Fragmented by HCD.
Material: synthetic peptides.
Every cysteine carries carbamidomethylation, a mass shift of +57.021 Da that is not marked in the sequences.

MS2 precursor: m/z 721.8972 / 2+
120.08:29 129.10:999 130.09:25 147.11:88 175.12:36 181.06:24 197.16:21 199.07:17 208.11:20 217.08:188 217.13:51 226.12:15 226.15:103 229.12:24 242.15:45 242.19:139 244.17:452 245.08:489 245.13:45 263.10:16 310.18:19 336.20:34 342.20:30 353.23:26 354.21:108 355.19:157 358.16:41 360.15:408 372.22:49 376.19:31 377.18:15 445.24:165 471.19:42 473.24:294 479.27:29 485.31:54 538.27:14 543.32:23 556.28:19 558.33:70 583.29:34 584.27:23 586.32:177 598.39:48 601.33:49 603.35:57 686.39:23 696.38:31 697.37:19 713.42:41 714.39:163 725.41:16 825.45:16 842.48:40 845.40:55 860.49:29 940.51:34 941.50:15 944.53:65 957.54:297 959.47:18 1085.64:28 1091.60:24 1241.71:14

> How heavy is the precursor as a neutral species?
Evaluating 2 × (m/z − 1.00728) gives 1441.780 Da.

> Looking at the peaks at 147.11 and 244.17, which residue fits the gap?
Peak-to-peak difference 97.06; matches proline (P), residue mass 97.05.

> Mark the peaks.
y1 +K (147.11); y2 +P (244.17); y3 +Q (372.22); y4 +L (485.31); y5 +I (598.39); y6 +D (713.42); y7 +F (860.49); y8 +P (957.54); y8++ (479.27); y9 +K (1085.64); y9++ (543.32); b2 +DE (245.08); b3 +L (358.16); b7 (845.40); y1-H2O (129.10); y1-NH3 (130.09); y2-H2O (226.15); y3-H2O (354.21); y3-NH3 (355.19); y7-H2O (842.48); y8-NH3 (940.51); a2 (217.08); int(DIL) (342.20); int(PFD) (360.15); int(FDI) (376.19); int(PFDI) (473.24); int(PFDIL) (586.32); int(PFDILQ) (714.39); immonium F (120.08)

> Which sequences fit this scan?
{"DELKPFDILQPK": 0.99}

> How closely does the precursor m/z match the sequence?
Theoretical m/z 721.8981; mass error -1.3 ppm.

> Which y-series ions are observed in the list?
y1, y2, y3, y4, y5, y6, y7, y8 and y9.

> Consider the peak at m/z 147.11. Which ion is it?
At m/z 147.11: y1, corresponding to the last residue (K), charge 1+.

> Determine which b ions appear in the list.
b2, b3 and b7.